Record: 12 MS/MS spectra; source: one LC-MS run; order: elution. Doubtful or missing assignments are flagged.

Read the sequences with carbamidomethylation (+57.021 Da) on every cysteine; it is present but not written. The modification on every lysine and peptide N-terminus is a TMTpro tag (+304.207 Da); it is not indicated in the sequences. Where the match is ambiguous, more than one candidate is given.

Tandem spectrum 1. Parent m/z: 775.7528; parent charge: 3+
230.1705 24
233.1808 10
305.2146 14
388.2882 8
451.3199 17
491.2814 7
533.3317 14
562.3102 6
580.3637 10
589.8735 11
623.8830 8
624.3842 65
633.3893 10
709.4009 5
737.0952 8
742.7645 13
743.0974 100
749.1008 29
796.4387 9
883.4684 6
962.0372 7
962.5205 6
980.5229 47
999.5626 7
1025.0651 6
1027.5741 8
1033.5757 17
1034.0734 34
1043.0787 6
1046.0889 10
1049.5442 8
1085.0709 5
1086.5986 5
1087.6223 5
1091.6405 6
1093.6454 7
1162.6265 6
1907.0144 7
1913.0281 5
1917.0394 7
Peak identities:
y1 451.3199
y2 580.3637
y3 709.4009
y4 796.4387
y5 883.4684
y6 980.5229
b2 491.2814
b3 562.3102
b5²⁺ 533.3317
b6²⁺ 589.8735
y6-H2O 962.5205
y7-H3PO4 1049.5442
y8-H3PO4 1162.6265
b7-H3PO4²⁺ 624.3842
p-H3PO4³⁺ 743.0974
whole tag 305.2146
Sequence: GEAAKLS[Phospho]PSSEEK
Estimated confidence: 99%
Lower-ranked matches: nothing close
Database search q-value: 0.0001 | Order not shown by the fragments: G1-E2, A4-K5

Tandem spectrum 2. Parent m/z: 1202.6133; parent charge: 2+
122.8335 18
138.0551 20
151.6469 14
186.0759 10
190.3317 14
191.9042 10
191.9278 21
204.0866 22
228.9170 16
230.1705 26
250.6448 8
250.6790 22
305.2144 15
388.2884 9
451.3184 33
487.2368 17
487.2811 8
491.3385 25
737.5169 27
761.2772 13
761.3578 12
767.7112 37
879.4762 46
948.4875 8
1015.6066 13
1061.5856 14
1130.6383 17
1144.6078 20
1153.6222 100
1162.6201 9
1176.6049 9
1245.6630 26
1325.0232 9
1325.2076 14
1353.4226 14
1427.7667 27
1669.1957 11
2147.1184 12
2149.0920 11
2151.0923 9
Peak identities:
y1 451.3184
y5 879.4762
b1 737.5169
b3 1015.6066
b4 1130.6383
b5 1245.6630
y7-H3PO4 1061.5856
y8-H3PO4 1176.6049
b7-H3PO4 1427.7667
p-H3PO4²⁺ 1153.6222
whole tag 305.2144
Sequence: KYDDDIS[Phospho]PSEDK
Estimated confidence: 99%
Lower-ranked matches: nothing close
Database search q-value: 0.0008 | Order not shown by the fragments: Y2-D3, I6-S7, P8-D11

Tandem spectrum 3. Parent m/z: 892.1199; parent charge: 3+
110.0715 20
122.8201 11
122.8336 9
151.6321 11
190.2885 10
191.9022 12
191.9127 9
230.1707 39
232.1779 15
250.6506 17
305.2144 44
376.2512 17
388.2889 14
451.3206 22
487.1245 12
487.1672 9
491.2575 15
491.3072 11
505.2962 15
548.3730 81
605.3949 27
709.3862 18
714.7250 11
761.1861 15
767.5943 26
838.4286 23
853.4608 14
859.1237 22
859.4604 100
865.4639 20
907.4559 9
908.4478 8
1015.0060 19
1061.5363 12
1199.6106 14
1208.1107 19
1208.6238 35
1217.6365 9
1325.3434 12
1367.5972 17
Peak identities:
y1 451.3206
y2 548.3730
y6²⁺ 605.3949
b1 376.2512
b2 505.2962
b4 709.3862
b5 838.4286
b6-H3PO4 907.4559
b10-H3PO4 1367.5972
b14-H3PO4²⁺ 1015.0060
p-H3PO4³⁺ 859.4604
whole tag 305.2144
Sequence: AEGFES[Phospho]ESEDGATKPK
Estimated confidence: 55%
Lower-ranked matches: AEGFESES[Phospho]EDGATKPK [40%]
The peaks do not settle the modification site.

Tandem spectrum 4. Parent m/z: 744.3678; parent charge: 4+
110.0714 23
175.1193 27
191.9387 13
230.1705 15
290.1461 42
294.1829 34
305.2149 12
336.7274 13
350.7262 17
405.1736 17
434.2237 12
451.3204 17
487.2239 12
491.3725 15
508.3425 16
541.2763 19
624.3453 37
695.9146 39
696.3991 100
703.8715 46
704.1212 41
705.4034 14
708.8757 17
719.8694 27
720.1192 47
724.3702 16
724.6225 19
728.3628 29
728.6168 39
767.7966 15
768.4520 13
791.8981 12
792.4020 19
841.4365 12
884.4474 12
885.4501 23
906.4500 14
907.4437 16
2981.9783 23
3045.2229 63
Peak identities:
y1 175.1193
y2 290.1461
y3 405.1736
y6²⁺ 541.2763
y11²⁺ 791.8981
y12²⁺ 841.4365
b5 885.4501
b3-H3PO4²⁺ 294.1829
b4-H3PO4²⁺ 350.7262
b5-H2O²⁺ 434.2237
p-H3PO4⁴⁺ 719.8694
p-CH4SO⁴⁺ 728.3628
int. DEKD 792.4020
whole tag 305.2149
p-H3PO4⁴⁺ isotope 720.1192
p-CH4SO⁴⁺ isotope 728.6168
Sequence: RGS[Phospho]ISSM[Oxidation]SSVSSVLDEKDDDR
Estimated confidence: 90%
Lower-ranked matches: nothing close
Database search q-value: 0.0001 | Order not shown by the fragments: R1-S5, S6-S9, S11-D15, E16-D18

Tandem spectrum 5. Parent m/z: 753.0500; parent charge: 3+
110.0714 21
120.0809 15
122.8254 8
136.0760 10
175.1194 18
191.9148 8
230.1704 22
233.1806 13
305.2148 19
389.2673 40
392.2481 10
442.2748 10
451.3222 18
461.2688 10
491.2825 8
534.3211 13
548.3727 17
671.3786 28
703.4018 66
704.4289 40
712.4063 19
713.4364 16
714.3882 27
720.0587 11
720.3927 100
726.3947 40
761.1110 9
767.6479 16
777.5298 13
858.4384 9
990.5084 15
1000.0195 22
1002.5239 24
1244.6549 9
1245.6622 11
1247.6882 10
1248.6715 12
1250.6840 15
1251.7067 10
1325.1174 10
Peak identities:
y1 175.1194
y4 777.5298
y4²⁺ 389.2673
y10²⁺ 671.3786
b1 392.2481
b2-H3PO4 461.2688
b4-H3PO4 703.4018
p-H3PO4³⁺ 720.3927
Imm-Y 136.0760
whole tag 305.2148
Sequence: SS[Phospho]LEDTYGAGDGLKR
Estimated confidence: 85%
Lower-ranked matches: nothing close
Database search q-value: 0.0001 | Order not shown by the fragments: S2-D5, T6-D11, G12-K14

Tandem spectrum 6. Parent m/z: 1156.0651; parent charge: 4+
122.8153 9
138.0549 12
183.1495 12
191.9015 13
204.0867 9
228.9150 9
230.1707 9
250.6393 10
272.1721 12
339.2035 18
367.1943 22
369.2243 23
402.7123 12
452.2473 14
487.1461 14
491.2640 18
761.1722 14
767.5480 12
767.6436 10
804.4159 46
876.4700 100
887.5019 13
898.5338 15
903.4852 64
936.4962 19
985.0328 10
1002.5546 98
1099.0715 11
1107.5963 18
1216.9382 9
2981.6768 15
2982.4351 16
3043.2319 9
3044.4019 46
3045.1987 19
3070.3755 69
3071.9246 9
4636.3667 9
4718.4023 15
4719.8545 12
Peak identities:
y2 272.1721
y3 369.2243
y9 876.4700
y15²⁺ 936.4962
b5 804.4159
b6 903.4852
b7 1002.5546
y15-H3PO4²⁺ 887.5019
int. PLQ 339.2035
int. PAPQP 491.2640
Sequence: QENGAVVPLQAGDGEEGPAPQPHS[Phospho]PPSTKT[Phospho]PPANGAPPR
Estimated confidence: 35%
Lower-ranked matches: QENGAVVPLQAGDGEEGPAPQPHS[Phospho]PPS[Phospho]TKTPPANGAPPR [15%]; QENGAVVPLQAGDGEEGPAPQPHS[Phospho]PPST[Phospho]KTPPANGAPPR [10%]
The peaks do not settle the modification site.

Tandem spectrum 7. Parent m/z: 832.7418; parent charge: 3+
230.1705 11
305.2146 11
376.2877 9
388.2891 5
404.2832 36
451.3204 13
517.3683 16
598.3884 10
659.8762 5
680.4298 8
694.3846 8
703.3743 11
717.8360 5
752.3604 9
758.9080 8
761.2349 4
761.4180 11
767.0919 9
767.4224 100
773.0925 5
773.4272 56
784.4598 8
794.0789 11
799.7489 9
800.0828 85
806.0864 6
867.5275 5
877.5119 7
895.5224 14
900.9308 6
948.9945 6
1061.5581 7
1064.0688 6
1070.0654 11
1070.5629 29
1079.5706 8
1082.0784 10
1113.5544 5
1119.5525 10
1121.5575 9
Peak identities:
y1 451.3204
y2 598.3884
y4 784.4598
b1 404.2832
b2 517.3683
b3 680.4298
b5 895.5224
y4-NH3 767.4224
y10-H3PO4²⁺ 752.3604
b5-H2O 877.5119
b9-H3PO4²⁺ 659.8762
b13-H3PO4²⁺ 900.9308
a1 376.2877
a5 867.5275
p-H3PO4³⁺ 800.0828
whole tag 305.2146
Sequence: VIYSQPS[Phospho]TRS[Phospho]EGEFK
Estimated confidence: 60%
Lower-ranked matches: VIYSQPST[Phospho]RS[Phospho]EGEFK [30%]; VIYSQPS[Phospho]T[Phospho]RSEGEFK [5%]
The peaks do not settle the modification site.

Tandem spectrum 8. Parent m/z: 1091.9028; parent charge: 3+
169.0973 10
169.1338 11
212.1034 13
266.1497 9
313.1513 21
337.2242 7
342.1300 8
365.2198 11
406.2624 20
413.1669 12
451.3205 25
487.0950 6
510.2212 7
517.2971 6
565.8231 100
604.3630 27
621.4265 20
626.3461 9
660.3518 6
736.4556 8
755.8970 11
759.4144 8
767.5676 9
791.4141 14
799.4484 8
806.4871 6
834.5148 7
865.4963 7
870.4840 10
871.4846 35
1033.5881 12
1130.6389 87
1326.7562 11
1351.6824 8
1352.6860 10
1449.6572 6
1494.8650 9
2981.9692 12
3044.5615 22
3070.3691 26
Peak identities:
y1 451.3205
y3 621.4265
y4 736.4556
y5 865.4963
y7 1033.5881
y7²⁺ 517.2971
y8 1130.6389
y8²⁺ 565.8231
y10 1326.7562
b1 406.2624
b3 604.3630
b6-H3PO4 871.4846
b11-H2O 1449.6572
int. PA 169.0973
int. PN 212.1034
int. PAP 266.1497
int. PNT 313.1513
int. PAPV 365.2198
int. PAED 413.1669
int. PPAED 510.2212
Sequence: TPTPST[Phospho]PGDTQPNTPAPVPPAEDGIK
Estimated confidence: 50%
Lower-ranked matches: TPTPS[Phospho]TPGDTQPNTPAPVPPAEDGIK [35%]
The peaks do not settle the modification site.

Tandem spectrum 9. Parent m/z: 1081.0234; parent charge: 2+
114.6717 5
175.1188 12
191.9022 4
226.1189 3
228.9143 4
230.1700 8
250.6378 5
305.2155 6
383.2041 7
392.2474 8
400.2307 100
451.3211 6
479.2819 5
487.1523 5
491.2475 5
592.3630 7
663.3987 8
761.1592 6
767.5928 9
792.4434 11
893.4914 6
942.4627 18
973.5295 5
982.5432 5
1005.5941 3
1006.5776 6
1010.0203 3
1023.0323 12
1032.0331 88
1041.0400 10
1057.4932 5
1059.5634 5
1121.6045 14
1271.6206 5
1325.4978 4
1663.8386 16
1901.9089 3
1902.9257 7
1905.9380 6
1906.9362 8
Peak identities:
y1 175.1188
y3 400.2307
b1 392.2474
b2 479.2819
b3 592.3630
b4 663.3987
b5 792.4434
b6 893.4914
b7 1006.5776
b8 1121.6045
y3-NH3 383.2041
y9-H3PO4 942.4627
y10-H3PO4 1057.4932
y12-H3PO4 1271.6206
b14-H3PO4 1663.8386
p-H3PO4²⁺ 1032.0331
int. PQ 226.1189
whole tag 305.2155
Sequence: SSLAETLDSTGS[Phospho]LDPQR
Estimated confidence: 45%
Lower-ranked matches: SSLAETLDS[Phospho]TGSLDPQR [30%]; SSLAETLDST[Phospho]GSLDPQR [25%]
The peaks do not settle the modification site.

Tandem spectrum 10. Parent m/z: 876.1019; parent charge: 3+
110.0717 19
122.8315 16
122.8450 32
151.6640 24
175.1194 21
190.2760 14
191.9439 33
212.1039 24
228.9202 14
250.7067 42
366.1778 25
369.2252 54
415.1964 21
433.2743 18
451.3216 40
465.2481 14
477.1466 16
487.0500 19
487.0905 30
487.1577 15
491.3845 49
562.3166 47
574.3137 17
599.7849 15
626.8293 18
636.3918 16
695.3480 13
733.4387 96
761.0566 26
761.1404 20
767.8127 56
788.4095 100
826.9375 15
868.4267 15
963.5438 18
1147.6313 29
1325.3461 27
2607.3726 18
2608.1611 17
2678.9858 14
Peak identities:
y1 175.1194
y3 369.2252
y7 733.4387
b1 433.2743
b2 562.3166
b4 788.4095
y9-H3PO4 963.5438
y11-H3PO4 1147.6313
y11-H3PO4²⁺ 574.3137
int. PGPN 366.1778
int. PGPNV 465.2481
Sequence: QEPEPGPNVEPSFT[Phospho]PPAVPPR
Estimated confidence: 85%
Lower-ranked matches: QEPEPGPNVEPS[Phospho]FTPPAVPPR [5%]
The peaks do not settle the modification site.
Order not shown by the fragments: P3-E4, P5-T14, P15-V18

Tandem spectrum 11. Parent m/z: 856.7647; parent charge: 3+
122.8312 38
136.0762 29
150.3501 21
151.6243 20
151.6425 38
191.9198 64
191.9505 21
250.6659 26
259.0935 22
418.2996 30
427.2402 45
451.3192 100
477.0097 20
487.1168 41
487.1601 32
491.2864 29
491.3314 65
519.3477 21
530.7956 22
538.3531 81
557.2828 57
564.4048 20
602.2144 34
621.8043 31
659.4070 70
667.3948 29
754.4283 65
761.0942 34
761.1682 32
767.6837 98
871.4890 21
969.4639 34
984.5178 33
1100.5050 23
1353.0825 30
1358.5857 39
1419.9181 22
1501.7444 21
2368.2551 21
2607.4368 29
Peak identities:
y1 451.3192
y2 538.3531
y3 667.3948
y4 754.4283
y6 984.5178
b1 418.2996
b2 519.3477
b6 969.4639
b7 1100.5050
b9 1358.5857
b4-H3PO4 659.4070
b6-H3PO4 871.4890
int. PDMEE 602.2144
Sequence: ITS[Phospho]APDMEEILTESESK
Estimated confidence: 98%
Lower-ranked matches: nothing close
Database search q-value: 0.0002 | Order not shown by the fragments: S3-D6, T12-E13

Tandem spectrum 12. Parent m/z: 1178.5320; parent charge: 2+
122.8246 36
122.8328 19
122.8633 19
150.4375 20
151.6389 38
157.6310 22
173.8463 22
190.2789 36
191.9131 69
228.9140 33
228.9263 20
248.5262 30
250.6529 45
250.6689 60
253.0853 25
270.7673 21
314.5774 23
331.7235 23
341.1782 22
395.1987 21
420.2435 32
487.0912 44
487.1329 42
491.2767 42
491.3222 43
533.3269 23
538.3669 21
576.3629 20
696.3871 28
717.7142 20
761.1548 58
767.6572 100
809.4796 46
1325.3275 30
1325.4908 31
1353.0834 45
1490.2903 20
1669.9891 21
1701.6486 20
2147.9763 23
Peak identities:
y2 253.0853
b1 420.2435
b2 533.3269
b3 696.3871
b4 809.4796
Sequence: DLYLPLS[Phospho]LDDSDSLGDSM[Oxidation]
Estimated confidence: 35%
Lower-ranked matches: DLYLPLSLDDSDS[Phospho]LGDSM[Oxidation] [30%]; DLYLPLSLDDS[Phospho]DSLGDSM[Oxidation] [15%]; DLYLPLSLDDSDSLGDS[Phospho]M[Oxidation] [5%]
The peaks do not settle the modification site.

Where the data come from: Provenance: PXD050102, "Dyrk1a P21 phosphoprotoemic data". The sample under study is from Mus musculus. The protease here was trypsin. Spectra were acquired by HCD fragmentation; the instrument was Orbitrap Fusion.